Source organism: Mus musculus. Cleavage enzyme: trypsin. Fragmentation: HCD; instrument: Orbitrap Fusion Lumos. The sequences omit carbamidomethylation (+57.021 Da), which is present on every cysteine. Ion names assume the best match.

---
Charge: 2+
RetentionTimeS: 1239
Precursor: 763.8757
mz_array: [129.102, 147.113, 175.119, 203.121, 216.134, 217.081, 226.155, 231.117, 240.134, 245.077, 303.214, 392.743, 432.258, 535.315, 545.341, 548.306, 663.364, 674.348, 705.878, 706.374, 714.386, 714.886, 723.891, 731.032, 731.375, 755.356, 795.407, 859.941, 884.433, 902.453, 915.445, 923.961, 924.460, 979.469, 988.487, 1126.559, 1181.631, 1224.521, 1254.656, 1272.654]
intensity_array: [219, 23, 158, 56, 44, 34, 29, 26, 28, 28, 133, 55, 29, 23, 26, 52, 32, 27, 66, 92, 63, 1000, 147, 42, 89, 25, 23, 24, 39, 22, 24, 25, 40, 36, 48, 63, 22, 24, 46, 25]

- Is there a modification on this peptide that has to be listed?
  Yes. Modification entry: phosphorylation on T8.

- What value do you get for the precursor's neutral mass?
  1525.737 Da, calculated as (m/z − 1.00728) × 2.

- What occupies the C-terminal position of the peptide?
  R = arginine.

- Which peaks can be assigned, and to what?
  175.119: y1
303.214: y2
432.258: y3
545.341: y4
231.117: b2
1224.521: b10
392.743: y6-H3PO4++
979.469: y7-H2O
535.315: y9-H3PO4++
884.433: b8-H3PO4
1126.559: b10-H3PO4
1254.656: b11-H3PO4
203.121: a2
714.886: parent-H3PO4++
755.356: parent-NH3++

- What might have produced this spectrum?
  {"MVEAVDRT(+79.97)IEKR": 0.99}

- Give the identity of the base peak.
  The ion at m/z 714.886 is parent-H3PO4++, corresponding to the whole peptide after loss of phosphoric acid.